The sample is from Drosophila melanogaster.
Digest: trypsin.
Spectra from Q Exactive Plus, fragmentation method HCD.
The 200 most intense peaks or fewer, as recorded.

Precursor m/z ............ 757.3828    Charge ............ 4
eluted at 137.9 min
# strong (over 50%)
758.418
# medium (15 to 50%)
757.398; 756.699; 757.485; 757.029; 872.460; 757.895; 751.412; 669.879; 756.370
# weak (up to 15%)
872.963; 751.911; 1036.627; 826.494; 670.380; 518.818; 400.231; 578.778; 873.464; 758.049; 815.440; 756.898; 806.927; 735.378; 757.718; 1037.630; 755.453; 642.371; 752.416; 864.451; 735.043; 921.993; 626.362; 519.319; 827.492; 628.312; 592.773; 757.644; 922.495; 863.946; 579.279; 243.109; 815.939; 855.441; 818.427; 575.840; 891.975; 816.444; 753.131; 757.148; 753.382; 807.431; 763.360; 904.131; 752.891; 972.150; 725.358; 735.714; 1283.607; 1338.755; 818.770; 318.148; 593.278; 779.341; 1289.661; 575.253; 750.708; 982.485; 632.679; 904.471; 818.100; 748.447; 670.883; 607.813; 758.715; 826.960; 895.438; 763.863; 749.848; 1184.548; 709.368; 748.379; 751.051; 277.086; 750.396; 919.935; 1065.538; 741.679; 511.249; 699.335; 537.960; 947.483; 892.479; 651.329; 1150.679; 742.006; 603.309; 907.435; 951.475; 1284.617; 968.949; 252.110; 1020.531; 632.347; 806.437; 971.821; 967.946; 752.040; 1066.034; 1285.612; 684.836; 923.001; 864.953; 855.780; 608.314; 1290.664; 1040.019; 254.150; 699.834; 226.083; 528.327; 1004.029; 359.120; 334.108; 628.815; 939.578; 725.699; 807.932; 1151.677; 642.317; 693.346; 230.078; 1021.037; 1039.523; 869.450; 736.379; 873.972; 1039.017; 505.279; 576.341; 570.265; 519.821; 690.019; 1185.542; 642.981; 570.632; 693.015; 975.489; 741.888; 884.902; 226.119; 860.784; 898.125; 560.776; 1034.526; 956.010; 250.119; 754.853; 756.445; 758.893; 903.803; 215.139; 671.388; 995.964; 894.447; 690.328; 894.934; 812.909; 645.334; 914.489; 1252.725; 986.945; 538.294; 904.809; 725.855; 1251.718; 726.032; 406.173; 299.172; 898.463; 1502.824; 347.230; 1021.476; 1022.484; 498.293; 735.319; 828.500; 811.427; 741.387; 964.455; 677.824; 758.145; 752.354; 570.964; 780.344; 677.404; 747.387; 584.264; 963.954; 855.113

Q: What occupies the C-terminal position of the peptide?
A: Arginine [R].

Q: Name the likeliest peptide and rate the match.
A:
* LGM[+15.9949]EQGFKNYVNQYSTNPIALNKPQR (99%)

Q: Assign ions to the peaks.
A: 226.119 internal PQ, 243.109 internal NQ, 254.150 b3-CH4SO, 277.086 internal M[+15.9949]E, 299.172 internal ALN, 318.148 b3, 334.108 internal GM[+15.9949]E, 400.231 y3, 406.173 internal NQY, 505.279 internal KNYV, 511.249 b9^2, 518.818 y9^2, 519.319 y9^2+i, 519.821 y9^2+2i, 528.327 y4, 575.253 b5, 575.840 y10^2, 576.341 y10^2+i, 584.264 b10-NH3^2, 592.773 b10^2, 593.278 b10^2+i, 626.362 y11^2, 642.317 b11^2, 642.371 y5, 669.879 y12^2, 670.380 y12^2+i, 670.883 y12^2+2i, 671.388 y12^2+3i, 690.328 b12-H2O^2, 699.335 b12^2, 699.834 b12^2+i, 741.387 prec-CH4SO^4, 751.412 y13^2, 751.911 y13^2+i, 752.416 y13^2+2i, 752.891 prec-H2O^4, 753.131 prec-NH3^4, 753.382 prec-NH3^4+i, 754.853 b13-NH3^2, 755.453 y6, 763.360 b13^2, 763.863 b13^2+i, 779.341 b7, 780.344 b7+i, 806.437 y14-H2O^2, 806.927 y14-NH3^2, 807.431 y14-NH3^2+i, 807.932 y14-NH3^2+2i, 815.440 y14^2, 815.939 y14^2+i, 816.444 y14^2+2i, 818.100 y21^3, 826.494 y7, 827.492 y7+i, 828.500 y7+2i, 860.784 y22^3, 863.946 y15-NH3^2, 864.451 y15-NH3^2+i, 864.953 y15-NH3^2+2i, 872.460 y15^2, 872.963 y15^2+i, 873.464 y15^2+2i, 873.972 y15^2+3i, 903.803 y23^3, 904.131 y23^3+i, 904.471 y23^3+2i, 904.809 y23^3+3i, 907.435 b8, 921.993 y16^2, 922.495 y16^2+i, 923.001 y16^2+2i, 939.578 y8, 951.475 b25^3, 971.821 y25^3, 972.150 y25^3+i, 986.945 b17-H2O^2, 995.964 b17^2, 1021.476 b9, 1022.484 b9+i, 1036.627 y9, 1037.630 y9+i, 1150.679 y10, 1151.677 y10+i, 1184.548 b10, 1185.542 b10+i, 1251.718 y11, 1252.725 y11+i, 1283.607 b11, 1284.617 b11+i, 1285.612 b11+2i, 1338.755 y12

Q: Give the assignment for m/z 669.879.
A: That peak, m/z 669.879, is y12^2: the last 12 residues (STNPIALNKPQR), charge 2+.

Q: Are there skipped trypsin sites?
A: 1, located after K8.

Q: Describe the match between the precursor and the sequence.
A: Computed m/z 757.3843, giving -1.9 ppm error.